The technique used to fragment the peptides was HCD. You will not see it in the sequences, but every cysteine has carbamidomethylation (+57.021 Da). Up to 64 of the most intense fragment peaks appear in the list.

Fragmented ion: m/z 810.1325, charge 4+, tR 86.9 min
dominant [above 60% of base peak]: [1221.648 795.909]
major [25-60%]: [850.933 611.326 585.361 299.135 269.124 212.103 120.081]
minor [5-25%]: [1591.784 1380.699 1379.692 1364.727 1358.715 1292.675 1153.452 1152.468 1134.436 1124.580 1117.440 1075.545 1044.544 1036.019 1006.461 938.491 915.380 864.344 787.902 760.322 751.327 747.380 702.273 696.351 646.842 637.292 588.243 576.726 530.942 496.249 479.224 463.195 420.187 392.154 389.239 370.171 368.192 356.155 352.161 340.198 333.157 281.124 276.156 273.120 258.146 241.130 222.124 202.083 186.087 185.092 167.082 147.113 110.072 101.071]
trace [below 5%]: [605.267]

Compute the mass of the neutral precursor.
That works out to 3236.501 Da: (m/z − 1.00728) × 4.

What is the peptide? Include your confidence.
#1 FGQSGGAGSDSNSPGNVQPNSAPSVESHPVLEK, almost certain

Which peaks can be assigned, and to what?
y11 = 1221.648; y15(2+) = 795.909; y5 = 585.361; y11(2+) = 611.326; int(PGN) = 269.124; int(PN) = 212.103; imm. F = 120.081; y16-18(2+) = 850.933; int(NSP) = 299.135; b13 = 1152.468; int(PNSA) = 370.171; int(PGNV) = 368.192; int(PGNVQ) = 496.249; imm. Q = 101.071; b3 = 333.157; y8 = 938.491; b13-18 = 1134.436; int(NSP-18) = 281.124; int(PSVESH) = 637.292; y10 = 1124.580; b4 = 420.187; y15(3+) = 530.942; y3 = 389.239; y1 = 147.113; y13 M+1 = 1380.699; y12 = 1292.675; b10 = 864.344; int(SN) = 202.083; int(GQ) = 186.087; int(GQS) = 273.120; y13 = 1379.692; int(SP) = 185.092; y2-18 = 258.146; int(SP-18) = 167.082; y2 = 276.156; imm. H = 110.072; y14(2+) = 747.380; b7-17 = 588.243; y12(2+) = 646.842; int(NSPG) = 356.155; b7 = 605.267

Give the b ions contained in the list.
b3, b4, b7, b10 and b13.